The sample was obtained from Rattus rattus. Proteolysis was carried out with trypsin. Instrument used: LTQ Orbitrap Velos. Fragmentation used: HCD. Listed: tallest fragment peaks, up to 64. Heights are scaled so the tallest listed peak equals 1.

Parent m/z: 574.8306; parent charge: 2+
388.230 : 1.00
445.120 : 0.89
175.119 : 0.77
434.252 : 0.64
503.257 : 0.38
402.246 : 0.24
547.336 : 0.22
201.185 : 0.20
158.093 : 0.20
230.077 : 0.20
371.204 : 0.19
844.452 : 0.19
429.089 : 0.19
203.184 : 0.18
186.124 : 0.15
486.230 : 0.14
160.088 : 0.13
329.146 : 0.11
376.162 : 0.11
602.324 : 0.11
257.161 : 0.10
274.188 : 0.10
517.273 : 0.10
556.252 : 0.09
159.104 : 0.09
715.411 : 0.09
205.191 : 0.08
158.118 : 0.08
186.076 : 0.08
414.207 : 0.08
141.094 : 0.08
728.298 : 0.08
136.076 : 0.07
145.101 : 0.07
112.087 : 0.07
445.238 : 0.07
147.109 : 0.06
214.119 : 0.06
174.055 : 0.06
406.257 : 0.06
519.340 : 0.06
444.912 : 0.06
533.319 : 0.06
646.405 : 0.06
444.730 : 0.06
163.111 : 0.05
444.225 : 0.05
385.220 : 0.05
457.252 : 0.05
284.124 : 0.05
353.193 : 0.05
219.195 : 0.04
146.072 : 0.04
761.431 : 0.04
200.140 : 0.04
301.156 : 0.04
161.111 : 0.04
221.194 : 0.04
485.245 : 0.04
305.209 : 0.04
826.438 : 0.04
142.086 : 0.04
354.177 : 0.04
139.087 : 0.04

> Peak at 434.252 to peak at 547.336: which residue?
Spacing 113.084 -> leucine or isoleucine (L/I), residue mass 113.084.

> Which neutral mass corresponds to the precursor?
1147.647 Da; that is (m/z − 1.00728) times 2.

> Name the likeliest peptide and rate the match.
1) [iTRAQ8plex]-EIVDNVR (confident, 99%)

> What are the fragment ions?
175.119 is y1, 274.188 is y2, 388.230 is y3, 503.257 is y4, 602.324 is y5, 715.411 is y6, 434.252 is b1, 547.336 is b2, 646.405 is b3, 761.431 is b4, 158.093 is y1-NH3, 257.161 is y2-NH3, 371.204 is y3-NH3, 485.245 is y4-H2O, 486.230 is y4-NH3, 406.257 is a1, 519.340 is a2, 186.124 is internal-NV-CO, 214.119 is internal-NV, 230.077 is internal-DN, 329.146 is internal-VDN, 112.087 is imm(R-NH3), 305.209 is intact tag

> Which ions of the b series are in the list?
b1, b2, b3 and b4.